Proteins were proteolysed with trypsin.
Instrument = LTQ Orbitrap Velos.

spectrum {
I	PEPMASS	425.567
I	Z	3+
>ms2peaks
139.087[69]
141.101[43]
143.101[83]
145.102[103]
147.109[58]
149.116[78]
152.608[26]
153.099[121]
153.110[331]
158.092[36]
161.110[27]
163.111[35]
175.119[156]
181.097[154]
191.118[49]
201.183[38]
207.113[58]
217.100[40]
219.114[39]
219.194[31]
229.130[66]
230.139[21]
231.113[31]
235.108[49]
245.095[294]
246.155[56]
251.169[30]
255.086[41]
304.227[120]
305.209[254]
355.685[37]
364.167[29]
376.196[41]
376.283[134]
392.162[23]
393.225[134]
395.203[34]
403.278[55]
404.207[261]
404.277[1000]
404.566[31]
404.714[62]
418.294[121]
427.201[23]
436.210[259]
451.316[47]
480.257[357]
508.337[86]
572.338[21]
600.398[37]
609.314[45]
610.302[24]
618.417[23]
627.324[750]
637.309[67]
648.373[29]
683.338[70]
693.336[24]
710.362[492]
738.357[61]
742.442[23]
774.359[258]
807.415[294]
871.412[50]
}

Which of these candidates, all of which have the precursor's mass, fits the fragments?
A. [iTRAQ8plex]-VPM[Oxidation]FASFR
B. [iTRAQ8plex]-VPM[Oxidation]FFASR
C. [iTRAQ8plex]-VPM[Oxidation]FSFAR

The answer is [iTRAQ8plex]-VPM[Oxidation]FSFAR, option C. Count of matched b and y ions: 8 for A, 8 for B and 10 for C.

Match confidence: 0.99
Annotated peaks: 175.119 is y1, 246.155 is y2, 393.225 is y3, 480.257 is y4, 627.324 is y5, 774.359 is y6, 871.412 is y7, 436.210 is y7(2+), 404.277 is b1, 648.373 is b3, 158.092 is y1-NH3, 229.130 is y2-NH3, 376.196 is y3-NH3, 609.314 is y5-H2O, 610.302 is y5-NH3, 710.362 is y6-CH4SO, 807.415 is y7-CH4SO, 427.201 is y7-H2O(2+), 376.283 is a1, 191.118 is FA-CO internal, 207.113 is FS-CO internal, 217.100 is PM[Oxidation]-CO internal, 219.114 is FA internal, 235.108 is FS internal, 245.095 is PM[Oxidation] internal, 392.162 is PM[Oxidation]F internal